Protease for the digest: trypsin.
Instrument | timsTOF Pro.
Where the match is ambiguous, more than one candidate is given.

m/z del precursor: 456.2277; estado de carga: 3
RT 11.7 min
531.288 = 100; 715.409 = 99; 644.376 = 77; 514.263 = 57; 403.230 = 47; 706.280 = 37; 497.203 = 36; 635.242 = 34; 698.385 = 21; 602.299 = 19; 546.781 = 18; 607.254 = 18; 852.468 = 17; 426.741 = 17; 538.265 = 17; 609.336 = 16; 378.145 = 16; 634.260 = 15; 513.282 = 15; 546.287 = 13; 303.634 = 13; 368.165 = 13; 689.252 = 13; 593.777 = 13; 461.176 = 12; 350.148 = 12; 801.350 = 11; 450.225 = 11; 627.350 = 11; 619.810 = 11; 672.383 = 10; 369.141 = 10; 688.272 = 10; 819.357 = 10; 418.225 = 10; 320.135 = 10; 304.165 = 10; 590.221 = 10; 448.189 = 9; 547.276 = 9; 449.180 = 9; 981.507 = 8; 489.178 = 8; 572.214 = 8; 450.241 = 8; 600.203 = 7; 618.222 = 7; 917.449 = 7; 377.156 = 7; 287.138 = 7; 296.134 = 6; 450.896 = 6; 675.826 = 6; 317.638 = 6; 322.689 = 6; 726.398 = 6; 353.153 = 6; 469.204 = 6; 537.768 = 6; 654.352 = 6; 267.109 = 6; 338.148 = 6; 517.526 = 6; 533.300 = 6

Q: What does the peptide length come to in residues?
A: Residues: 11.

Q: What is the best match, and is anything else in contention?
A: QEQEHALQVER [99%]

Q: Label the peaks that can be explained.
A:
- internal EH, 267.109
- y2-NH3, 287.138
- y2, 304.165
- b5-H2O++, 317.638
- internal EHA-H2O, 320.135
- y5++, 322.689
- internal EHA, 338.148
- b6-H2O++, 353.153
- b3-NH3, 369.141
- y3, 403.230
- y7-NH3++, 418.225
- y7++, 426.741
- p-H2O+++, 450.225
- b4-H2O, 497.203
- y4-H2O, 513.282
- y4-NH3, 514.263
- y4, 531.288
- y9-H2O++, 546.287
- y9-NH3++, 546.781
- y10++, 619.810
- y5-NH3, 627.350
- b5-H2O, 634.260
- b5-NH3, 635.242
- y5, 644.376
- y6-NH3, 698.385
- b6-NH3, 706.280
- y6, 715.409
- b7-NH3, 819.357
- y7, 852.468
- y8, 981.507

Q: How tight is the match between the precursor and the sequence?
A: Referenced to the computed m/z of 456.2285, the error is -1.8 ppm.

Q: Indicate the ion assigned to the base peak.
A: m/z 531.288, ion y4, the last 4 residues (QVER), charge 1+.